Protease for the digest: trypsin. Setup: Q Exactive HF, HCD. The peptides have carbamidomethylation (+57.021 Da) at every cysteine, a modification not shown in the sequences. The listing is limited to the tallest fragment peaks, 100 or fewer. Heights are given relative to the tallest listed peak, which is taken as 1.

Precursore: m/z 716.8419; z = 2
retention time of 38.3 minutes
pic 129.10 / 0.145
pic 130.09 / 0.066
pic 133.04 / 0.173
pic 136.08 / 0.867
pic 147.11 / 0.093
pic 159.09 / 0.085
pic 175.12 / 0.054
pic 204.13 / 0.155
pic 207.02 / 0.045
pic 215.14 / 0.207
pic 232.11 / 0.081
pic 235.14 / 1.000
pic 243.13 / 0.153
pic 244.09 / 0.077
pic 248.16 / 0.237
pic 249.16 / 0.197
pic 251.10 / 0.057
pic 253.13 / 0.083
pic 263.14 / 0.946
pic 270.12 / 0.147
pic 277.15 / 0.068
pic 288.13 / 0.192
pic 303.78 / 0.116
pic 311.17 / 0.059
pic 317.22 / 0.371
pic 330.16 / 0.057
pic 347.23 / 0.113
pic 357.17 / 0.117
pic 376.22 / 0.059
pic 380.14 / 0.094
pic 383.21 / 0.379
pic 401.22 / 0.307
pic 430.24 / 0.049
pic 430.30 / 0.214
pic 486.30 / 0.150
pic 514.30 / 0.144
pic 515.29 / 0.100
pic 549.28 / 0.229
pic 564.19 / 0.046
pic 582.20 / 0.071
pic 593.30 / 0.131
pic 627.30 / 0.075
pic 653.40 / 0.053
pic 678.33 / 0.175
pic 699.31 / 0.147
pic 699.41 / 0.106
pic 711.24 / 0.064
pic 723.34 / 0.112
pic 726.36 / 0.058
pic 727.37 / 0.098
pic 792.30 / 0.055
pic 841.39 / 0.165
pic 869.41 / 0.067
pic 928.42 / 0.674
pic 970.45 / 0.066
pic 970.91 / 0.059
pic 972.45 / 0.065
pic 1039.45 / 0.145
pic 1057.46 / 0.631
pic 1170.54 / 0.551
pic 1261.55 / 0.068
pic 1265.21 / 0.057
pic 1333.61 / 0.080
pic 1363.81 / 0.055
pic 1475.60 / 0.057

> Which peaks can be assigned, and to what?
y(1)-H2O = 129.10 | y(1)-NH3 = 130.09 | imm(Y) = 136.08 | y(1) = 147.11 | internal-IE-CO = 215.14 | a(2) = 235.14 | internal-IE = 243.13 | y(2) = 248.16 | internal-YI-CO = 249.16 | internal-SY = 251.10 | b(2) = 263.14 | internal-YI = 277.15 | internal-IES = 330.16 | y(3) = 347.23 | b(3) = 376.22 | internal-ESY = 380.14 | y(5) = 549.28 | y(6) = 678.33 | y(7) = 841.39 | y(8) = 928.42 | y(9)-H2O = 1039.45 | y(9) = 1057.46 | y(10) = 1170.54 | y(11) = 1333.61

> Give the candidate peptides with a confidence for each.
VYIESYESDVTK, probability 99%

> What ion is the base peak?
The signal at m/z 235.14 corresponds to a(2), namely the first 2 residues (VY), charge 1+, minus CO.